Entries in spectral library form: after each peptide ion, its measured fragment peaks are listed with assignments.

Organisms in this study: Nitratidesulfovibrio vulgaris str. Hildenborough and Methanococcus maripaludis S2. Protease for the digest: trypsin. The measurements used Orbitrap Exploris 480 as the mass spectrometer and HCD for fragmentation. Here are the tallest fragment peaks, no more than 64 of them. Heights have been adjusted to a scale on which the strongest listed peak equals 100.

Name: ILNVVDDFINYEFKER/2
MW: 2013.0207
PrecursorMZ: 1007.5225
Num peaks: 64
101.071 27
104.053 15
110.072 14
120.081 33 imm F
129.102 81
133.061 22
136.076 75 imm Y
147.113 15
175.120 28 y1
185.130 22
186.123 35
197.129 18
199.180 35 a2
214.119 22
215.140 21
219.081 13
220.093 48
227.176 36 b2
228.135 23
249.161 13
274.188 21
327.203 20 internal LNV
341.220 100 b3
348.194 40
351.134 18
353.181 27
371.192 14
412.295 31 a4
440.291 32 b4
507.210 16
579.325 19 y4
626.352 44
691.328 29
708.367 16 y5
788.386 20
788.892 45
804.419 18
837.922 14
845.449 18
871.444 13 y6
894.938 37
951.488 19
985.481 40 y7
986.483 48 y7 M+1
990.479 15
999.526 25
1064.536 26
1098.559 22 y8
1099.564 34
1211.616 21
1245.628 21 y9
1246.625 31 y9 M+1
1309.646 15
1349.707 17
1350.730 16
1360.658 18 y10
1361.656 44
1363.702 15
1475.695 37 y11
1476.691 97
1574.752 22 y12
1575.753 77
1576.779 90
1577.802 37
Assignment confidence: 0.99